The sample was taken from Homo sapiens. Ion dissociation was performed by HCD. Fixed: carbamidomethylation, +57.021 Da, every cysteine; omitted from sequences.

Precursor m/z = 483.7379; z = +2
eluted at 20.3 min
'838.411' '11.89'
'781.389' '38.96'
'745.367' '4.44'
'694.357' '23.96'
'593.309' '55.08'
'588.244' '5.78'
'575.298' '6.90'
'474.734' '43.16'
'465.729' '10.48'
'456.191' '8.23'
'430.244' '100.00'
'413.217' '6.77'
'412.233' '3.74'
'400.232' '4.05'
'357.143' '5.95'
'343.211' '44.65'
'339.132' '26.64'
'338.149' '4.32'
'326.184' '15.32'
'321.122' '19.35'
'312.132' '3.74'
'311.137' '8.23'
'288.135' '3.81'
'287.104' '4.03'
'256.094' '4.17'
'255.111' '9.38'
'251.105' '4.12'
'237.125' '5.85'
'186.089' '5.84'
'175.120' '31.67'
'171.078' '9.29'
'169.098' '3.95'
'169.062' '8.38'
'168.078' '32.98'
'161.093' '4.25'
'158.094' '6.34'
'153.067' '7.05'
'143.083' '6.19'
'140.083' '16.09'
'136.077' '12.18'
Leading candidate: QGSTYSPAR
Chance of being right: 99%
Elemental formula: C40H63N13O15
Theoretical neutral mass: 965.4567 Da
Error: +4.7 ppm
Bond coverage: 7 of 8
From protein: Chloride channel CLIC-like protein 1 (CLCC1, Q96S66)
Protein's organism: Homo sapiens
Assignments:
Imm-Y 136.077
a2 158.094
b2-H2O 168.078
b2-NH3 169.062
internal-PA 169.098
y1 175.120
b2 186.089
internal-YS 251.105
b3-H2O 255.111
b3-NH3 256.094
y3-NH3 326.184
y3 343.211
b4-NH3 357.143
y4-H2O 412.233
y4-NH3 413.217
y4 430.244
precursor-H2O 2+ 474.734
y5-H2O 575.298
y5 593.309
y6 694.357
y7 781.389
y8 838.411